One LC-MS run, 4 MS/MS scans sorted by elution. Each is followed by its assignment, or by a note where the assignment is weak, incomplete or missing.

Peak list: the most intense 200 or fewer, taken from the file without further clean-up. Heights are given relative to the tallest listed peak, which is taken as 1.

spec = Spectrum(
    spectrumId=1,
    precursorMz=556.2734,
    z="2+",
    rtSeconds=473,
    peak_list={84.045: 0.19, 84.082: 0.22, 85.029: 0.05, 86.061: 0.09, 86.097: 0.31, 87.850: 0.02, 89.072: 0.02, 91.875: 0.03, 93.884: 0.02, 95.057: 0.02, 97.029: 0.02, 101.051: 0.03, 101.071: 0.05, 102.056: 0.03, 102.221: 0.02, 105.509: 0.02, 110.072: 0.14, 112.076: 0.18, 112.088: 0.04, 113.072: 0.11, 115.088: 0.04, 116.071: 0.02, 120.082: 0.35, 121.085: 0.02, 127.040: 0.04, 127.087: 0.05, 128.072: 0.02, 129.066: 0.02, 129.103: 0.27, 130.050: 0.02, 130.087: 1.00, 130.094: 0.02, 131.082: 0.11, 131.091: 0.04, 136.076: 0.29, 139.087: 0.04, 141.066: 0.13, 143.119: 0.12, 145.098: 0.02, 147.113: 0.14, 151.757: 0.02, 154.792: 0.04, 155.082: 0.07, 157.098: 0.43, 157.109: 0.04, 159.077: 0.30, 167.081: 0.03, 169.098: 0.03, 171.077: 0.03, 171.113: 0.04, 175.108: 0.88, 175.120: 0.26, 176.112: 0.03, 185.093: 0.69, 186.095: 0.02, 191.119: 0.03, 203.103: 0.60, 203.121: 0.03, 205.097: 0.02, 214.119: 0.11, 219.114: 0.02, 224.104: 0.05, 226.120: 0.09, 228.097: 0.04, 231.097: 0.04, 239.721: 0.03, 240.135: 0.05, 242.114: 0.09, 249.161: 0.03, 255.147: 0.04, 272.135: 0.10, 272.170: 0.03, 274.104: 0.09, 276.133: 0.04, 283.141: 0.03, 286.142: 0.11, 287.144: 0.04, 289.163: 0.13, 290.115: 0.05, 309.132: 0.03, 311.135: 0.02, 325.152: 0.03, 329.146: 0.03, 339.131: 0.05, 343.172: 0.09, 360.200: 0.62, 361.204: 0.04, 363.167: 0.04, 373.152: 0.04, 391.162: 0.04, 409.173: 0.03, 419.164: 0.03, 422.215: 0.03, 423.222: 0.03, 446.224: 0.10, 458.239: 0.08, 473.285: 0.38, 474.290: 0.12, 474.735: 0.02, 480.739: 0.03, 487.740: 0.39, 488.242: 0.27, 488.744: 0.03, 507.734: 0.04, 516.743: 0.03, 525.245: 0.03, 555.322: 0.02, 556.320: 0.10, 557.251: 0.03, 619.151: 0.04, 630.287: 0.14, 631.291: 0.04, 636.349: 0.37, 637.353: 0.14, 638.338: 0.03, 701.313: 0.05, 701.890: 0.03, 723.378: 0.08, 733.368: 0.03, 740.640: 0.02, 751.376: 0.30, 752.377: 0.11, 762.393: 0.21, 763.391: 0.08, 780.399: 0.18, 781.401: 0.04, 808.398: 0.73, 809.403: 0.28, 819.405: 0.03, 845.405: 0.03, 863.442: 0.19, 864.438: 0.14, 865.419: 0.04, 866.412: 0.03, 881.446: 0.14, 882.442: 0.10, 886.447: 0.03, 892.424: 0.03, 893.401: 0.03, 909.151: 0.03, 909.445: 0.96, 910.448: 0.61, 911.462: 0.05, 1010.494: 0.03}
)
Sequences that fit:
1. TTTGS[+27.9949]YIANR, fairly high
Mods: formylation on S5; Intensity explained: 53%; Precursor neutral mass: 1110.532 Da
What each peak is: y8 at 909.445, a2 at 175.108, y7 at 808.398, b2-H2O at 185.093, y3 at 360.200, y8 iso1 at 910.448, b2 at 203.103, y4 at 473.285, y5 at 636.349, L/I immonium at 86.097, int(TG) at 159.077, y6 at 751.376, Y immonium at 136.076, y7 iso1 at 809.403, y1 at 175.120, y5 iso1 at 637.353, int(TG-H2O) at 141.066, y2 at 289.163, y4 iso1 at 474.290, y6 iso1 at 752.377, int(TG-CO) at 131.082, b3-H2O at 286.142, y2-NH3 at 272.135, y8-H2O++ at 446.224, int(TGS[+27.9949]) at 274.104, y3-NH3 at 343.172, b3-H2O iso1 at 287.144, R-NH3 immonium at 112.088, y3 iso1 at 361.204, y1-H2O at 157.109, y8-NH3 at 892.424, a2 iso1 at 176.112, y6-H2O at 733.368, y9 at 1010.494, b2-H2O iso1 at 186.095

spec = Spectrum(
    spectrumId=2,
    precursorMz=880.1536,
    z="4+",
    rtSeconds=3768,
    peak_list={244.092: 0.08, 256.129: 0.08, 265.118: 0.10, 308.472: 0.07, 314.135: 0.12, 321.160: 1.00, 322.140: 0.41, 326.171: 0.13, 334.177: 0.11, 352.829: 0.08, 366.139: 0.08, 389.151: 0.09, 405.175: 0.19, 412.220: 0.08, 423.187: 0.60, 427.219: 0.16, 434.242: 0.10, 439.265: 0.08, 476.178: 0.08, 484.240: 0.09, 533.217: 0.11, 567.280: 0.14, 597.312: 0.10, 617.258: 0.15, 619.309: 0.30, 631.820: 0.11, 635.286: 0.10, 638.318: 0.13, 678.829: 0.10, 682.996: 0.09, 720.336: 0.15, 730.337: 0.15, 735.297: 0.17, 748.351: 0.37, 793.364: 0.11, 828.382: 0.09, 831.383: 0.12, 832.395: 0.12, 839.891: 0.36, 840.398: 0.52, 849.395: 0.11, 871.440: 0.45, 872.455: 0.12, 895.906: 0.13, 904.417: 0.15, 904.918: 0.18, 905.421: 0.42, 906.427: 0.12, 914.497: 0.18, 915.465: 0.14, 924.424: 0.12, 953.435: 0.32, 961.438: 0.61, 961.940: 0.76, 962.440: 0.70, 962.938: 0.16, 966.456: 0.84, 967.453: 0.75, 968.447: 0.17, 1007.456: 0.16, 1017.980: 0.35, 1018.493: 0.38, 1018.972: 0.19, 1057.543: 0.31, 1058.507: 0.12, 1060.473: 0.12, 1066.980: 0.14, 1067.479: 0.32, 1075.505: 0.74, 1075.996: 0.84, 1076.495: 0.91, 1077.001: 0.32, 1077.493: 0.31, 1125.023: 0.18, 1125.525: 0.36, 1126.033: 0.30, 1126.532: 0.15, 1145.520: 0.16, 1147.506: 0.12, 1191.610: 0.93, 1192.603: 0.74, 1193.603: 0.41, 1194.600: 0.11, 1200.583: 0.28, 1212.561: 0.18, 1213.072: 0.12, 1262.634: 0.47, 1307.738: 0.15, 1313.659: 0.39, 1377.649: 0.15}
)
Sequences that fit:
1. TGYTPDITGTSC[+71.0371]VDLNEC[+71.0371]NQAPKPC[+71.0371]NFIC[+71.0371]K with an M+1 precursor, high
Mods: propionamide on C12, propionamide on C18, propionamide on C25 and propionamide on C29; Intensity explained: 62%; Precursor neutral mass: 3516.585 Da (M+1 peak)
What each peak is: y2 at 321.160, y9 at 1191.610, y7 at 966.456, y15++ iso1 at 961.940, y7 iso1 at 967.453, y9 iso1 at 1192.603, y17++ at 1075.505, y15++ iso2 at 962.440, y15++ at 961.438, b4 at 423.187, y13++ iso1 at 840.398, y10 at 1262.634, y9 iso2 at 1193.603, b3 at 322.140, b7 at 748.351, y18++ iso1 at 1125.525, y13++ at 839.891, y16++ at 1017.980, y17-NH3++ iso1 at 1067.479, y18++ iso2 at 1126.033, b4-H2O at 405.175, y18++ at 1125.023, y14++ iso1 at 904.918, y15++ iso3 at 962.938, int(TPDI) at 427.219, b10 at 1007.456, b7-H2O at 730.337, y14++ at 904.417, b6-H2O at 617.258, y18++ iso3 at 1126.532, y17-NH3++ at 1066.980, int(PDI) at 326.171, y14-NH3++ at 895.906, b8-H2O at 831.383, int(TPD) at 314.135, b8 at 849.395, y9 iso3 at 1194.600, y10++ at 631.820, int(PC[+71.0371]NF) at 533.217, int(YT) at 265.118, y3 at 434.242, int(C[+71.0371]VD) at 389.151, int(PDITG) at 484.240, int(NE) at 244.092, int(SC[+71.0371]VD) at 476.178

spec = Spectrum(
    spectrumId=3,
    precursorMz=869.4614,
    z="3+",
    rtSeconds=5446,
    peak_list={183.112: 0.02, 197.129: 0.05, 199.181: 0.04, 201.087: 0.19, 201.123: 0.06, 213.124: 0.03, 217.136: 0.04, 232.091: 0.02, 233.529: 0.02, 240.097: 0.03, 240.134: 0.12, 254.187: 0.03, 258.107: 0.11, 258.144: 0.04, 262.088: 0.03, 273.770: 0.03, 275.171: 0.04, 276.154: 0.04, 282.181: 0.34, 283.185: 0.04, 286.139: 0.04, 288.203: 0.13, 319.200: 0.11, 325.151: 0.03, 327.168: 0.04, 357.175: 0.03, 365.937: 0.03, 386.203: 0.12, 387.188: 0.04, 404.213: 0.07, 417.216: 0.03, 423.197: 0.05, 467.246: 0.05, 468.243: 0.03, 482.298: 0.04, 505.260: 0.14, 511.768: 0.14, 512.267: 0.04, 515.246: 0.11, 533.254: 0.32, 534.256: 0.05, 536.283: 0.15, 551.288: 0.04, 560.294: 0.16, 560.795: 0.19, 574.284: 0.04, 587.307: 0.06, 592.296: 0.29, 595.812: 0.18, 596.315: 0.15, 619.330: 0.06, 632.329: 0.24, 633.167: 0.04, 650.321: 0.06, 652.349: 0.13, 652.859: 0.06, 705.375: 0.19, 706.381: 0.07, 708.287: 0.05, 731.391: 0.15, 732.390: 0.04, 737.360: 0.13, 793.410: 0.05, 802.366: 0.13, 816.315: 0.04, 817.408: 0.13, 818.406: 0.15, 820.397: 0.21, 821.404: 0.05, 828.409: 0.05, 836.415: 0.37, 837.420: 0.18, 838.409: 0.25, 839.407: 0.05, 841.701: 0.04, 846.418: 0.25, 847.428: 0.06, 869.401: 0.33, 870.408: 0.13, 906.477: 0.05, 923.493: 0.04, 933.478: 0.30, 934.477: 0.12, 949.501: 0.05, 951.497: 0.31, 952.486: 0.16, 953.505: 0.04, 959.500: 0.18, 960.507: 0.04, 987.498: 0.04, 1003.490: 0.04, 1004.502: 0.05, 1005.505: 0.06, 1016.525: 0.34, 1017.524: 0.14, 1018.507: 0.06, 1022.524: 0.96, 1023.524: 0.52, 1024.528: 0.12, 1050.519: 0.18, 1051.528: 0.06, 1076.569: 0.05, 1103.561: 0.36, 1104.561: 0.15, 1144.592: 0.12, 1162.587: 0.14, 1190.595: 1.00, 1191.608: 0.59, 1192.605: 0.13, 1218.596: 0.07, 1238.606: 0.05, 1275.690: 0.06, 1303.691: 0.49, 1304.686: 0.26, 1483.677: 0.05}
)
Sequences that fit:
1. AVDHINSTIAPALISSGLS[+27.9949]VVEQEK, fairly high
Mods: formylation on S19; Intensity explained: 70%; Precursor neutral mass: 2605.362 Da
What each peak is: b12 at 1190.595, b10 at 1022.524, b12 iso1 at 1191.608, b10 iso1 at 1023.524, b13 at 1303.691, y10 at 1103.561, y9 at 1016.525, int(IAP) at 282.181, y4 at 533.254, b9 at 951.497, b9-H2O at 933.478, b13 iso1 at 1304.686, y7 at 846.418, b8 at 838.409, y5 at 632.329, b8-H2O at 820.397, b11++ iso1 at 560.795, y8 at 959.500, b12++ at 595.812, b11++ at 560.294, b5 at 536.283, b12++ iso1 at 596.315, y10 iso1 at 1104.561, y6 at 731.391, b10++ at 511.768, y9 iso1 at 1017.524, b7 at 737.360, b12 iso2 at 1192.605, b13++ at 652.349, b10 iso2 at 1024.528, b9-H2O iso1 at 934.477, y3-H2O at 386.203, int(APA) at 240.134, int(EQ) at 258.107, y4-H2O at 515.246, y3 at 404.213, b6 at 650.321, y7 iso1 at 847.428, int(IS) at 201.123, b10-NH3 at 1005.505, b12-NH3++ at 587.307, b10-H2O at 1004.502, b4 at 423.197, b8 iso1 at 839.407, y4 iso1 at 534.256, b9-H2O++ at 467.246, b8-H2O iso1 at 821.404, y7-H2O at 828.409, y8 iso1 at 960.507, y3-NH3 at 387.188, y2 at 276.154, b3 at 286.139, a9 at 923.493, b11-H2O++ at 551.288, b10++ iso1 at 512.267, int(PALIS) at 482.298, int(IAP) iso1 at 283.185, y6 iso1 at 732.390, a3 at 258.144, int(EQ-H2O) at 240.097, int(VEQ) at 357.175, int(SSG) at 232.091, int(IS-H2O) at 183.112

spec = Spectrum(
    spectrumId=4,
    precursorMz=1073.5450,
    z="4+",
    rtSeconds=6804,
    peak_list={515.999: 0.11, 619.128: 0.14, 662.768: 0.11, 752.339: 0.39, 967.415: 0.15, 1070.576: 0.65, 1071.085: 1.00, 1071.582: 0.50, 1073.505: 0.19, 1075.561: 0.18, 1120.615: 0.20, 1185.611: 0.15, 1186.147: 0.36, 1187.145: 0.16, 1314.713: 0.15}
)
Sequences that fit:
1. VTYMTAQGDPEEEVIGTVMVPGSQNN[+0.9840]LLLKPLLPDTEYK, very low
2. VTYMTAQGDPEEEVIGTVMVPGSQN[+0.9840]NLLLKPLLPDTEYK, very low
3. VTYMTAQGDPEEEVIGTVMVPGSQ[+0.9840]NNLLLKPLLPDTEYK, very low
The fragments leave the site open.
Precursor neutral mass: 4290.151 Da
What each peak is for the leading candidate: y19++ at 1071.085, y19++ iso1 at 1071.582, y6 at 752.339, y21++ at 1186.147, y20++ at 1120.615, y9 at 1075.561, y24++ at 1314.713, b9 at 967.415

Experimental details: In terms of species, the sample is from Homo sapiens. Cleaved with trypsin. Spectra were acquired by HCD fragmentation; the instrument was Q Exactive HF.